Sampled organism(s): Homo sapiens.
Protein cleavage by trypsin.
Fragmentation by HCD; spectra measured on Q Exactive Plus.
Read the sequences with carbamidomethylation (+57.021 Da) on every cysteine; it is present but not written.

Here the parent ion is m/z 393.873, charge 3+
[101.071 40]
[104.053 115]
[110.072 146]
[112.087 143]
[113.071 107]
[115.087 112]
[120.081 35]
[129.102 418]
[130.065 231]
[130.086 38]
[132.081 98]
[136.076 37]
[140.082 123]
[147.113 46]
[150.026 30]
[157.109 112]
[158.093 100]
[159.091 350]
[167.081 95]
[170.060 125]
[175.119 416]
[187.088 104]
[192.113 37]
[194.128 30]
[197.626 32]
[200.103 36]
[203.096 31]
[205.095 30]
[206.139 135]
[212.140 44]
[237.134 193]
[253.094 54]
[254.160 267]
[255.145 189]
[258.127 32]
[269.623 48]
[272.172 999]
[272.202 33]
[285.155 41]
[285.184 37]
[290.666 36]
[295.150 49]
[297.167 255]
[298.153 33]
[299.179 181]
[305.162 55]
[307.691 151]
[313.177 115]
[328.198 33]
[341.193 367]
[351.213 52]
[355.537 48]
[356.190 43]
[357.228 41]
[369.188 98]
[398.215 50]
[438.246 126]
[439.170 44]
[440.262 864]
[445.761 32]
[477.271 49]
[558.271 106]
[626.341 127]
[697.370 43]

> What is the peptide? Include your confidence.
KKQAWVS[Phospho]PR
Reliability: very strong

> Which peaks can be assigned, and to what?
mz,ion
272.172,y2
440.262,y4-H3PO4
129.102,b2^2
175.119,y1
341.193,y3-H3PO4
159.091,immonium W
254.160,y2-H2O
255.145,y2-NH3
112.087,immonium R-NH3
626.341,y5-H3PO4
313.177,b5-NH3^2
157.109,y1-H2O
158.093,y1-NH3
477.271,y8-H3PO4^2
269.623,y4^2
439.170,y3
101.071,immonium Q
200.103,internal QA
328.198,internal KQA